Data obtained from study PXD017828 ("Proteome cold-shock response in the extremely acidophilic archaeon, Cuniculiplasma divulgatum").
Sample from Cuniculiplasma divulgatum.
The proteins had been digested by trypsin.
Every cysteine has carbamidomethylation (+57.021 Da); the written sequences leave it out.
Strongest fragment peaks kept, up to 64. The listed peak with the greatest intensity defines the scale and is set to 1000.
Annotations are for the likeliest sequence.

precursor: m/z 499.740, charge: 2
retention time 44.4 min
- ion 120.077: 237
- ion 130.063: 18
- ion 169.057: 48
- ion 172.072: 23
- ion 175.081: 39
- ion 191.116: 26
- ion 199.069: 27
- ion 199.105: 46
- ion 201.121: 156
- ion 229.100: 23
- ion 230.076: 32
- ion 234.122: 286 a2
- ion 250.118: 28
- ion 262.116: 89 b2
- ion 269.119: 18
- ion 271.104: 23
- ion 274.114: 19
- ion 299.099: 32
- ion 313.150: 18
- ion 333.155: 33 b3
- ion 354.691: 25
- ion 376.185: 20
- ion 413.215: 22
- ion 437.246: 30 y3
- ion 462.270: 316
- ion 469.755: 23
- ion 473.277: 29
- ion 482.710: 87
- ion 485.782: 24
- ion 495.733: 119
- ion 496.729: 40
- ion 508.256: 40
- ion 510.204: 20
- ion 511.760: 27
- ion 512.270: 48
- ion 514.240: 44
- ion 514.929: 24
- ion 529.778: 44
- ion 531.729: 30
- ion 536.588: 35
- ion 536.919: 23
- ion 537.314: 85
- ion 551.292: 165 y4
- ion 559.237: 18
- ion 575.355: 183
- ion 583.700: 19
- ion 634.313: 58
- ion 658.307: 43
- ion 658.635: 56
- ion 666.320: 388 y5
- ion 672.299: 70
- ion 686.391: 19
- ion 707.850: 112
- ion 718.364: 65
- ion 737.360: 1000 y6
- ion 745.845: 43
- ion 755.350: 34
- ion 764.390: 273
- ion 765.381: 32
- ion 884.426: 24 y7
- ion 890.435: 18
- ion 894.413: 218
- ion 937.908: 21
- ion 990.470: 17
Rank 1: NFADNYVR 99%
Mods: none
Explained intensity: 38%
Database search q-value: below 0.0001
Species: Cuniculiplasma divulgatum